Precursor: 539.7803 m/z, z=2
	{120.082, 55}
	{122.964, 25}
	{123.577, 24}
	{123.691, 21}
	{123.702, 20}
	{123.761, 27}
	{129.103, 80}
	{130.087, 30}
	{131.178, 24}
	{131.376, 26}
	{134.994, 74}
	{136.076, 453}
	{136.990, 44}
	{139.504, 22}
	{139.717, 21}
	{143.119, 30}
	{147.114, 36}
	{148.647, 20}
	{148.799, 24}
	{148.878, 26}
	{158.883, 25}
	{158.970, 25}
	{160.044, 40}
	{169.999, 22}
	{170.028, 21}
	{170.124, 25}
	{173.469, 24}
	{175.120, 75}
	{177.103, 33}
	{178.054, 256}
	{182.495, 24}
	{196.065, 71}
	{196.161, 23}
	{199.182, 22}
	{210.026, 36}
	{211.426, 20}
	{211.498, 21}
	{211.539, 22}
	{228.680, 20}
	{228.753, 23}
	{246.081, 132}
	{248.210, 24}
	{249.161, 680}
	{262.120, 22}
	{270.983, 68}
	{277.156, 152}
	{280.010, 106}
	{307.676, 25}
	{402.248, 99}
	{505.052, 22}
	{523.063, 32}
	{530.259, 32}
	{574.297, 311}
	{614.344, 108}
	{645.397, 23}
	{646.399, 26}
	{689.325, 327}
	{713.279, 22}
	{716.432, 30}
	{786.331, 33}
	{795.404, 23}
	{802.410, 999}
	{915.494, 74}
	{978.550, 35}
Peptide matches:
* YILDGDNIR, 0.99
Mass error: +0.5 ppm; Intensity explained: 60%; Backbone bonds with an ion: 6 of 8; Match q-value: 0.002; Residues the ladder does not order: G5-D6, N7-I8
Ions assigned:
	{120.082, 55} "none"
	{122.964, 25} "none"
	{123.577, 24} "none"
	{123.691, 21} "none"
	{123.702, 20} "none"
	{123.761, 27} "none"
	{129.103, 80} "none"
	{130.087, 30} "none"
	{131.178, 24} "none"
	{131.376, 26} "none"
	{134.994, 74} "none"
	{136.076, 453} "imm. Y"
	{136.990, 44} "none"
	{139.504, 22} "none"
	{139.717, 21} "none"
	{143.119, 30} "none"
	{147.114, 36} "none"
	{148.647, 20} "none"
	{148.799, 24} "none"
	{148.878, 26} "none"
	{158.883, 25} "none"
	{158.970, 25} "none"
	{160.044, 40} "none"
	{169.999, 22} "none"
	{170.028, 21} "none"
	{170.124, 25} "none"
	{173.469, 24} "none"
	{175.120, 75} "y1"
	{177.103, 33} "none"
	{178.054, 256} "none"
	{182.495, 24} "none"
	{196.065, 71} "none"
	{196.161, 23} "none"
	{199.182, 22} "none"
	{210.026, 36} "none"
	{211.426, 20} "none"
	{211.498, 21} "none"
	{211.539, 22} "none"
	{228.680, 20} "none"
	{228.753, 23} "none"
	{246.081, 132} "none"
	{248.210, 24} "none"
	{249.161, 680} "a2"
	{262.120, 22} "none"
	{270.983, 68} "none"
	{277.156, 152} "b2"
	{280.010, 106} "none"
	{307.676, 25} "none"
	{402.248, 99} "y3"
	{505.052, 22} "none"
	{523.063, 32} "none"
	{530.259, 32} "none"
	{574.297, 311} "y5"
	{614.344, 108} "none"
	{645.397, 23} "none"
	{646.399, 26} "none"
	{689.325, 327} "y6"
	{713.279, 22} "none"
	{716.432, 30} "none"
	{786.331, 33} "none"
	{795.404, 23} "none"
	{802.410, 999} "y7"
	{915.494, 74} "y8"
	{978.550, 35} "none"

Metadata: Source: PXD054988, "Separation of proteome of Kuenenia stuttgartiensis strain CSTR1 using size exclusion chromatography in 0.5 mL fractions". The sample under study is from Candidatus Kuenenia stuttgartensis. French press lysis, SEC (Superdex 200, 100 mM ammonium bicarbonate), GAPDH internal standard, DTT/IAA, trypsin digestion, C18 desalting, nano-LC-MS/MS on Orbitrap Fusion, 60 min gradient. The sample: run type: fraction series; strain: CSTR1; material: cell extract; extract: size exclusion fraction F18 (0.5 mL); fraction: F18. The proteins underwent trypsin digestion. Fragmentation: HCD; instrument: Orbitrap Fusion.